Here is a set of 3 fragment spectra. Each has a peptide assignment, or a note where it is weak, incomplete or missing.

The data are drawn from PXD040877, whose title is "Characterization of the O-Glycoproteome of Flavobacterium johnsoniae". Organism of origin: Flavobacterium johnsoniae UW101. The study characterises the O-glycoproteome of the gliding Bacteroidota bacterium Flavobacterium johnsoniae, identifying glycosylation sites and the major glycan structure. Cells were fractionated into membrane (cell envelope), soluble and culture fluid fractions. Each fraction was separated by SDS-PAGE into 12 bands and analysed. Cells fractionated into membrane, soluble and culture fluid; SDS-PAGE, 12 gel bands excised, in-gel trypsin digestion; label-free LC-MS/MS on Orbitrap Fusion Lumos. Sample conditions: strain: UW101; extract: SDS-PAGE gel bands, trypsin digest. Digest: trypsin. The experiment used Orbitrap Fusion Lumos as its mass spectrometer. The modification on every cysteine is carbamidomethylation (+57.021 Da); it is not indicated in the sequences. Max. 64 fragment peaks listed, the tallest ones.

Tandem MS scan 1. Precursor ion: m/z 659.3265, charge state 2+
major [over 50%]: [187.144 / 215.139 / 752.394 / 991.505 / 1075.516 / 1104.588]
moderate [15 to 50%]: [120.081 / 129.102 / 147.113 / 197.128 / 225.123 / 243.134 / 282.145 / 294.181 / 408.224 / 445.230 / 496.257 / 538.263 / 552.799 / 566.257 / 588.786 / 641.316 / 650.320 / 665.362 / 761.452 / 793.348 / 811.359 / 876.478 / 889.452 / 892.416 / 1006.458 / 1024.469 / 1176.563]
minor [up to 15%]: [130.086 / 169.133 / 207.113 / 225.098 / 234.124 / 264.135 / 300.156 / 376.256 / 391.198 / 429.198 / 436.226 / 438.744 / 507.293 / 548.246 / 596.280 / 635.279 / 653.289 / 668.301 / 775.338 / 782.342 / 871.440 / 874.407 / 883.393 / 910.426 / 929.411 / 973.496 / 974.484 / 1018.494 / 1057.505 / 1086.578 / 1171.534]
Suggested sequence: (ac)-VTGEHSGTVNFK, probability 0.65
Measured neutral mass: 1316.638 Da
Matched peaks: {"y1": 147.113, "y2": 294.181, "y3": 408.224, "y4": 507.293, "y6": 665.362, "y7": 752.394, "y8": 889.452, "y8²⁺": 445.230, "y9": 1018.494, "y10": 1075.516, "y10²⁺": 538.263, "y11": 1176.563, "y11²⁺": 588.786, "b2": 243.134, "b3": 300.156, "b4": 429.198, "b5": 566.257, "b6": 653.289, "b8": 811.359, "b9": 910.426, "b10": 1024.469, "b11": 1171.534, "y1-H2O": 129.102, "y1-NH3": 130.086, "y3-NH3": 391.198, "y8-H2O": 871.440, "y8-H2O²⁺": 436.226, "y10-H2O": 1057.505, "b2-H2O": 225.123, "b3-H2O": 282.145, "b5-H2O": 548.246, "b6-H2O": 635.279, "b8-H2O": 793.348, "b9-H2O": 892.416, "b10-H2O": 1006.458, "a2": 215.139, "precursor-H2O²⁺": 650.320, "internal HS": 225.098, "imm F": 120.081}

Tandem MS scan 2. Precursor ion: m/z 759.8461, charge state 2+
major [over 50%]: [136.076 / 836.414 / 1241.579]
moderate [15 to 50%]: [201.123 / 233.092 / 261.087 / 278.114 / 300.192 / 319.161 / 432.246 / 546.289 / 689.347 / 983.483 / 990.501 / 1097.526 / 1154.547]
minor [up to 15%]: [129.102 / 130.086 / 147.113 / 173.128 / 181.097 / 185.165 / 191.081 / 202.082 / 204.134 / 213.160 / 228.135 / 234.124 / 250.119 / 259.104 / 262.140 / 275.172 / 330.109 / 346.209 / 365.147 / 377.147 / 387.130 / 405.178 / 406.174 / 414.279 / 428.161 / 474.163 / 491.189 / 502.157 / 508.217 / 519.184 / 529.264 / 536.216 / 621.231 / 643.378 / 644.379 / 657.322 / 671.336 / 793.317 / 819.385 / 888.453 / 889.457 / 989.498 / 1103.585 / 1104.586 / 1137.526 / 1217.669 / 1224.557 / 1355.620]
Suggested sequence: YNSGNFFE(me)NLGDK, probability 0.90
Modifications: methylation on E8 | Elemental formula: C68H95N17O23 | Backbone bonds with an ion: 12 of 12 | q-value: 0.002 | Protein: Lipid/polyisoprenoid-binding YceI-like domain-containing protein (Fjoh_4888, A5FA81) | Measured neutral mass: 1517.678 Da | Residues the ladder does not order: none
Matched peaks: {"y1": 147.113, "y2": 262.140, "y3": 319.161, "y4": 432.246, "y5": 546.289, "y6": 689.347, "y7": 836.414, "y8": 983.483, "y9": 1097.526, "y10": 1154.547, "y11": 1241.579, "y12": 1355.620, "b2": 278.114, "b3": 365.147, "y1-H2O": 129.102, "y1-NH3": 130.086, "y5-NH3": 529.264, "y6-H2O": 671.336, "y7-NH3": 819.385, "y10-NH3": 1137.526, "y11-NH3": 1224.557, "b2-NH3": 261.087, "b5-NH3": 519.184, "a2": 250.119, "internal NS": 202.082, "internal NL": 228.135, "internal NSG": 259.104, "internal FE(me)N": 405.178, "internal SGNF": 406.174, "imm Y": 136.076}

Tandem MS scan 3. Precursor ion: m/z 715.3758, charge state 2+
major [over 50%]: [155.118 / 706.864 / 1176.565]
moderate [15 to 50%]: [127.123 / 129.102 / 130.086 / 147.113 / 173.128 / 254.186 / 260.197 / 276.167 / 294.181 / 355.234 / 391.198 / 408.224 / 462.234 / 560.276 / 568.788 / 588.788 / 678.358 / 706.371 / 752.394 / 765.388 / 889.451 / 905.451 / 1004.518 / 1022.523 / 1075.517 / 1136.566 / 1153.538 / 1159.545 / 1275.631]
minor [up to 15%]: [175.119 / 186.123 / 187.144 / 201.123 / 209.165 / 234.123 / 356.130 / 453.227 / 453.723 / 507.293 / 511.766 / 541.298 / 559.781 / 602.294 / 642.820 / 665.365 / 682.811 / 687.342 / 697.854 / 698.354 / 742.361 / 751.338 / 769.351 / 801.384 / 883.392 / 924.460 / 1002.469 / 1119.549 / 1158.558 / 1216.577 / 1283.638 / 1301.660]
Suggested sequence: (+26)-KVTGEHSGTVNFK, probability 0.90
Modifications: an acetaldehyde adduct on the N-terminus | Backbone bonds with an ion: 10 of 12 | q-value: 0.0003 | Protein: Lipid/polyisoprenoid-binding YceI-like domain-containing protein (Fjoh_4888, A5FA81) | Measured neutral mass: 1428.737 Da | Residues the ladder does not order: G4-E5, G8-T9
Matched peaks: {"y1": 147.113, "y2": 294.181, "y3": 408.224, "y4": 507.293, "y6": 665.365, "y7": 752.394, "y8": 889.451, "y10": 1075.517, "y11": 1176.565, "y11²⁺": 588.788, "y12": 1275.631, "b1": 155.118, "b2": 254.186, "b3": 355.234, "b5": 541.298, "b6": 678.358, "b7": 765.388, "b9²⁺": 462.234, "b10": 1022.523, "b10²⁺": 511.766, "b11": 1136.566, "b11²⁺": 568.788, "b12": 1283.638, "y1-H2O": 129.102, "y1-NH3": 130.086, "y3-NH3": 391.198, "y11-H2O": 1158.558, "y11-NH3": 1159.545, "b9-H2O": 905.451, "b9-H2O²⁺": 453.227, "b9-NH3²⁺": 453.723, "b10-H2O": 1004.518, "b11-NH3": 1119.549, "b11-H2O²⁺": 559.781, "b11-NH3²⁺": 560.276, "a1": 127.123, "precursor-H2O²⁺": 706.371, "precursor-NH3²⁺": 706.864, "internal VT-CO": 173.128, "internal VT": 201.123}